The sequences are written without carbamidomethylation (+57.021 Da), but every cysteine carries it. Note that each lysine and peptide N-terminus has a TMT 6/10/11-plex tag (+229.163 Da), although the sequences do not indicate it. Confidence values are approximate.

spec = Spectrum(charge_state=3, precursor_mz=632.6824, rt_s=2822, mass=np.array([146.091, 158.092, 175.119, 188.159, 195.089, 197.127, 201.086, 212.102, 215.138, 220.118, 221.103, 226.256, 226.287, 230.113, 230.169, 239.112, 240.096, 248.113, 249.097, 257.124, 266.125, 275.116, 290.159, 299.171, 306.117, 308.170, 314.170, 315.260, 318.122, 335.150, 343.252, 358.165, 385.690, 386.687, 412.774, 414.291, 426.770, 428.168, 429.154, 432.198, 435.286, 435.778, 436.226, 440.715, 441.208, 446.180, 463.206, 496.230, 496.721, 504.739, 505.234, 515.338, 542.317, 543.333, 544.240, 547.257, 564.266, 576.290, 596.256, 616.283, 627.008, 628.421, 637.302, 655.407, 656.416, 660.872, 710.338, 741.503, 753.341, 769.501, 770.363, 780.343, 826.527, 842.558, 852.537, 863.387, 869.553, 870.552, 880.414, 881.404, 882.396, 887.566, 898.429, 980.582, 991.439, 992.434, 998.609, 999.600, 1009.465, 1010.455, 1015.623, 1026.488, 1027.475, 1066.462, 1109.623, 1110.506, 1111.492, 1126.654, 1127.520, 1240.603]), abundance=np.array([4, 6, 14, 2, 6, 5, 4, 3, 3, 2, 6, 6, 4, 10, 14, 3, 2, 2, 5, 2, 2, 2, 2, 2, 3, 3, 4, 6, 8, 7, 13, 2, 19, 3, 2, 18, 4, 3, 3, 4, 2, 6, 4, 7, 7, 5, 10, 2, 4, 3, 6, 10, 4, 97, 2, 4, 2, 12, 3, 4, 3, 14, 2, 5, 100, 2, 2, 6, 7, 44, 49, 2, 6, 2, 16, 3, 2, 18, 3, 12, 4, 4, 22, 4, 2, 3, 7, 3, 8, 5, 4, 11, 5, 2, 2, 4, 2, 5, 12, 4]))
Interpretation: LAELLTQQHGLQCR (0.99)
Molecular formula: C78[13C]4H139N24[15N]O24S; Monoisotopic mass: 1895.0250 Da; Precursor error: +0.2 ppm; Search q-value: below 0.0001; Source protein: Nucleolar protein 6 (NOL6, Q9H6R4); Order not shown by the fragments: H9-G10
Identified fragments: 656.416: b4, 543.333: b3, 770.363: y6, 769.501: b5, 898.429: y7, 385.690: y6++, 414.291: b2, 870.552: b6, 852.537: b6-H2O, 175.119: y1, 230.169: whole tag, 628.421: a4, 343.252: b1, 576.290: y4, 881.404: y7-NH3, 1127.520: y9, 1026.488: y8, 515.338: a3, 230.113: internal TQ, 463.206: y3, 318.122: y2-NH3, 1009.465: y8-NH3, 335.150: y2, 753.341: y6-NH3, 441.208: y7-NH3++, 998.609: b7, 741.503: a5, 315.260: a1, 195.089: internal HG, 158.092: y1-NH3, 505.234: y8-NH3++, 446.180: y3-NH3, 197.127: internal LT-H2O, 1126.654: b8, 616.283: y5-NH3, 201.086: internal AE, 436.226: internal QHGL, 980.582: b7-H2O, 1240.603: y10, 314.170: internal AEL, 1110.506: y9-NH3, 215.138: internal LT, 308.170: internal HGL, 212.102: internal TQ-H2O, 627.008: precursor-NH3+++, 660.872: b10++, 257.124: internal QQ, 299.171: internal GLQ, 564.266: y9++, 842.558: a6, 266.125: internal QH, 1109.623: b8-NH3

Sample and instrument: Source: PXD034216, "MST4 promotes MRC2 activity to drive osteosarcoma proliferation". The sample was taken from Homo sapiens. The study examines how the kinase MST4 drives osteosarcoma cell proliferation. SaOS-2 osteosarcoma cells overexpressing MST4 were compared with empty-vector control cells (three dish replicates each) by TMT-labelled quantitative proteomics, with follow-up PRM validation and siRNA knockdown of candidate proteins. Recorded for this sample: strain: SaOS-2; material: osteosarcoma cells; tmt mix: MST4 overexpression and empty vector control, three replicates each. Cleaved with trypsin. Mass spectrometer Orbitrap Fusion, fragmentation HCD.